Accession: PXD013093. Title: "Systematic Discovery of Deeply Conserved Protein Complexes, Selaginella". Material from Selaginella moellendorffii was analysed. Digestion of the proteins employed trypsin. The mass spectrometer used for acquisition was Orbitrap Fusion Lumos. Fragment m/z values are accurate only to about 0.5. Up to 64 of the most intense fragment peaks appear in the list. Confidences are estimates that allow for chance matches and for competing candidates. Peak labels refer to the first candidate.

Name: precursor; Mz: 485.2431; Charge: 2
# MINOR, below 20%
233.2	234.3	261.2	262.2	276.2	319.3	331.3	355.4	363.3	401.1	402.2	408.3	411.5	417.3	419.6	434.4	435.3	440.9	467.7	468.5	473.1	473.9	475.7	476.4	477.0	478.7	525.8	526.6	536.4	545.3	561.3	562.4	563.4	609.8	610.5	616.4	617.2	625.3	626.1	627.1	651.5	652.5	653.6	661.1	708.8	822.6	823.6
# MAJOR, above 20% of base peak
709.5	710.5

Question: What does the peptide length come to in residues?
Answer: Number of residues: 8.

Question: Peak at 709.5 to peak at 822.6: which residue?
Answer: A residue mass of 113.1, that of leucine or isoleucine (L/I), matches the observed gap of 113.1.

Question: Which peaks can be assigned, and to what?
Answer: 233.2 [a2], 261.2 [b2], 319.3 [y3], 355.4 [y6(2+)], 408.3 [b3], 417.3 [y4-NH3], 434.4 [y4], 435.3 [y4 isotope], 476.4 [prec-H2O(2+)], 536.4 [b4], 562.4 [y5], 563.4 [y5 isotope], 651.5 [b5], 652.5 [b5 isotope], 709.5 [y6], 710.5 [y6 isotope], 822.6 [y7], 823.6 [y7 isotope]

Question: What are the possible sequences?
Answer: FLFQDGSR (prob. 99%)